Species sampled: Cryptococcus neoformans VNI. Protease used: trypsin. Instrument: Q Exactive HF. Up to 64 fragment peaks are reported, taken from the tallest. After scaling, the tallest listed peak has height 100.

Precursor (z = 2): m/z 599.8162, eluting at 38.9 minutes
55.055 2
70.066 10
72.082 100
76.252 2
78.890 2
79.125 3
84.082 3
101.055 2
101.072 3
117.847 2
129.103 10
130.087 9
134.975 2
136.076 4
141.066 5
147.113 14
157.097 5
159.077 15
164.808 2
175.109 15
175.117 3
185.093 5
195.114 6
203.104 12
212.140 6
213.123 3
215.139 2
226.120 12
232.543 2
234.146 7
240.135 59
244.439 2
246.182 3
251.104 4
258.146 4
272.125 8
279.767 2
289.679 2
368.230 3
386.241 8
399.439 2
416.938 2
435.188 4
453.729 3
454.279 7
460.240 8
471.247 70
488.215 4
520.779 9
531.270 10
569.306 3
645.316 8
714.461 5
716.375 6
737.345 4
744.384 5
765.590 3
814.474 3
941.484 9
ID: GTVPQFDHAVK (high, 99%)
Modified residues: none
Chemical formula: C54H83N15O16
Intensity explained: 67%
Bonds covered: 7 of 10
Source protein: Alcohol dehydrogenase (NADP ) (CNAG_01896, J9VUF9)
Position in protein: 121-131
Protein's organism: Cryptococcus neoformans
Measured neutral mass: 1197.618 Da
Matched peaks:
imm. P: 70.066
imm. V: 72.082
imm. K-NH3: 84.082
imm. Q: 101.072
y1-H2O: 129.103
y1-NH3: 130.087
b2-H2O: 141.066
y1: 147.113
b2: 159.077
int(PQ): 226.120
b3-H2O: 240.135
y2: 246.182
b3: 258.146
y4: 454.279
y8^2: 471.247
int(PQFD): 488.215
y9^2: 520.779
y5: 569.306
y6: 716.375
y8: 941.484